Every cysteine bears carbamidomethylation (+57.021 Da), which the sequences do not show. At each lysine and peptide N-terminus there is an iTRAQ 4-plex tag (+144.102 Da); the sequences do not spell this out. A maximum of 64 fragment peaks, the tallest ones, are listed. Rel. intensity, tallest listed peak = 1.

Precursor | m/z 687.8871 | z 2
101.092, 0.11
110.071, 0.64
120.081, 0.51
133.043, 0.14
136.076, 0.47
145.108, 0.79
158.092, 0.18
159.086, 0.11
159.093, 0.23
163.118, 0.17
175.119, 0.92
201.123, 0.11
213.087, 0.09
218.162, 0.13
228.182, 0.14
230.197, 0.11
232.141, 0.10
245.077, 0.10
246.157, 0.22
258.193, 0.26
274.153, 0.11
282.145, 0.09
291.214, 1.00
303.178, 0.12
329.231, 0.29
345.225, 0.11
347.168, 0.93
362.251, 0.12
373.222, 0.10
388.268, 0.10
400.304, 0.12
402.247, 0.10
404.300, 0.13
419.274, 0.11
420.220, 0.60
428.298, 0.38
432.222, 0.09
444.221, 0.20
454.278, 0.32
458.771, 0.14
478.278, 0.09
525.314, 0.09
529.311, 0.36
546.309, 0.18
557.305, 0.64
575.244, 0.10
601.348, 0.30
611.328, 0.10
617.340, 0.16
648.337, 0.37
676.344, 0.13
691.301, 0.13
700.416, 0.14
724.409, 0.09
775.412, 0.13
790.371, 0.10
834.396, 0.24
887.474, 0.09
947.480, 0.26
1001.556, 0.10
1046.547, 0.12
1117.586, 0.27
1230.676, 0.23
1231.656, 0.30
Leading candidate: IAVIADLDTGSR 0.99
Molecular formula: C56[13C]3H103N16[15N]O20; Cleavages seen: 7 of 11; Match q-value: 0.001; Protein's organism: Mus musculus
Fragment annotation: y1 (175.119), tag ion (145.108), y4 (420.220), b3 (428.298), y6 (648.337), b2 (329.231), y11 (1117.586), y9 (947.480), b1 (258.193), y8 (834.396), y1-NH3 (158.092), a3 (400.304), y10 (1046.547), a1 (230.197)

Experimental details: Taxon: Mus musculus. Sample conditions: material: sperm; itraq mix: Cmtm4 knockout and wild type. Protease: trypsin. Instrument used: Q Exactive.